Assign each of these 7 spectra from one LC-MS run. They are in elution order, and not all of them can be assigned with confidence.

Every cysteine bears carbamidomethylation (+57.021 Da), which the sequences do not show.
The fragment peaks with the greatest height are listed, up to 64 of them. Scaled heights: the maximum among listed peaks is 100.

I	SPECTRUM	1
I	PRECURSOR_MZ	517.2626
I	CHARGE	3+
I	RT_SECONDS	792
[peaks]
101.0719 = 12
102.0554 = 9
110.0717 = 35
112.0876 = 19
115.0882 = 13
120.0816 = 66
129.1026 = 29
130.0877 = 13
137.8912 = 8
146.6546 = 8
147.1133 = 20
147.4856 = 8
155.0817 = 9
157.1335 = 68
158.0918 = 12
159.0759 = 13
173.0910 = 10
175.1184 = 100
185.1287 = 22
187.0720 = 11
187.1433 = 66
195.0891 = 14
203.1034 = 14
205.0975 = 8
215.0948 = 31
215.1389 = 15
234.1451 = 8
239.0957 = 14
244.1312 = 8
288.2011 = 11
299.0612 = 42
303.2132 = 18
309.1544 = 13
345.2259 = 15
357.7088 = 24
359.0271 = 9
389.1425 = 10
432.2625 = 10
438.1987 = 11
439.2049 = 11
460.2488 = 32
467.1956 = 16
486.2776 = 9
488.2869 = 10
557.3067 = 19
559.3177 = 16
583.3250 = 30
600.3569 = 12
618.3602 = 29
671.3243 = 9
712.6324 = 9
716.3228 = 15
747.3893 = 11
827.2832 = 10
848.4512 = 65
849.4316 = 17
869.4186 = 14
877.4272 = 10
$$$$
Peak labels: none made
Putative peptide: none found
Neutral mass: 1548.766 Da

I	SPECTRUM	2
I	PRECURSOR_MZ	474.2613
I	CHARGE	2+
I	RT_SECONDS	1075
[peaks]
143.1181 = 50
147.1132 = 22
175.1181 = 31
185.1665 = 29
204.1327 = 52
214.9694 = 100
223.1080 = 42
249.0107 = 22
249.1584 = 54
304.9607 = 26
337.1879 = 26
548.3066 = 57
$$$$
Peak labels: {"147.1132": "y1", "204.1327": "y2", "548.3066": "y6"}
Putative peptide: QGTIGSSIGK
Probability correct: 75%
Neutral mass: 946.508 Da

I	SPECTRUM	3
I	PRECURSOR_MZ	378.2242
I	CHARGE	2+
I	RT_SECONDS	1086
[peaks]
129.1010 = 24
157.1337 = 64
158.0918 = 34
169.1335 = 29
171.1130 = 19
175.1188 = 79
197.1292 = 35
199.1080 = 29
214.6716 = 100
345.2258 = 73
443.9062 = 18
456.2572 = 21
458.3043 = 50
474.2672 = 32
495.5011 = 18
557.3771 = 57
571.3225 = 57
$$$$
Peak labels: {"175.1188": "y1", "345.2258": "y3", "474.2672": "y4", "571.3225": "y5", "158.0918": "y1-NH3", "456.2572": "y4-H2O", "157.1337": "a2", "171.1130": "VA internal"}
Putative peptide: AIPEVAR
Probability correct: 90%
PTMs: none; Neutral mass: 754.434 Da

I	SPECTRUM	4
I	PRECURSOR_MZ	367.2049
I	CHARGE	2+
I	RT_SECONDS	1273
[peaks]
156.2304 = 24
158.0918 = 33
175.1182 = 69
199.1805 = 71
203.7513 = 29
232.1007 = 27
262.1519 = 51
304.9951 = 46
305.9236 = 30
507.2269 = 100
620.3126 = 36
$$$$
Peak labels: {"175.1182": "y1", "262.1519": "y2", "620.3126": "y6", "158.0918": "y1-NH3"}
Putative peptide: LVMGASR
Probability correct: 60%
Neutral mass: 732.395 Da

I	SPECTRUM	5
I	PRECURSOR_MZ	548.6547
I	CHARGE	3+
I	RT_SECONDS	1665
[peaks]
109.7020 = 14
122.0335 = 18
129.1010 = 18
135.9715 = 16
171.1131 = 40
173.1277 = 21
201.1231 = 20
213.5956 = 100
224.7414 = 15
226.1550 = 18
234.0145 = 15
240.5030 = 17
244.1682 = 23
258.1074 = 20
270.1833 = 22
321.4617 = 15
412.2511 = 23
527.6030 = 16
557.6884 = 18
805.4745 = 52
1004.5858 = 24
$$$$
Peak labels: none made
Putative peptide: no confident match
Neutral mass: 1642.942 Da

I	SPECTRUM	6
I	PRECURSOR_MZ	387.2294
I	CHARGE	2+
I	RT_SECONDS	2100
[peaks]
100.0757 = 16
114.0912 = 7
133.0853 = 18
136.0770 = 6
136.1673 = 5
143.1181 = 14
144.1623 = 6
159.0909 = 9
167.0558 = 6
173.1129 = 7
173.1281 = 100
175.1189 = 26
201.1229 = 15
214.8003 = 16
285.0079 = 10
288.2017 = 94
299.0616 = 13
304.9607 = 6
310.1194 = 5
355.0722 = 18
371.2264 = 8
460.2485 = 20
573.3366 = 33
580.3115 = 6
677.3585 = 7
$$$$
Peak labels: {"175.1189": "y1", "288.2017": "y2", "460.2485": "y4", "573.3366": "y5", "201.1229": "b2", "371.2264": "b4", "173.1281": "a2"}
Putative peptide: SLIGDIR
Probability correct: 80%
Neutral mass: 772.444 Da

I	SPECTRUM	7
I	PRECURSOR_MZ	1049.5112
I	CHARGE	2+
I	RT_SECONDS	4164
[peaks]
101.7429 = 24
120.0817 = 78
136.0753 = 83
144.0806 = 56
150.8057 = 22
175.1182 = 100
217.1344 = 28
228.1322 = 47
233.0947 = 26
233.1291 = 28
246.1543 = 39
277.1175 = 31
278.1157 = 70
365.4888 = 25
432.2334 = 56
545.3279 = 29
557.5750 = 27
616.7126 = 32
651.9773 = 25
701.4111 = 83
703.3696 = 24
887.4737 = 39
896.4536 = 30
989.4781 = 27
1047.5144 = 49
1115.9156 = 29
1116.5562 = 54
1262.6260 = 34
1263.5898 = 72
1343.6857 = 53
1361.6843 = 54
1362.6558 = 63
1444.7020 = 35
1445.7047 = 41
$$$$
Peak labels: none made
Putative peptide: not identified
Neutral mass: 2097.008 Da

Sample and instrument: The biological source of the sample is Mycobacterium tuberculosis. Sample conditions: material: cells; medium: Middlebrook 7H9 with OADC; extract: whole-cell lysate, in-gel trypsin digest. Proteolytic enzyme: trypsin. The measurements were made on Q Exactive.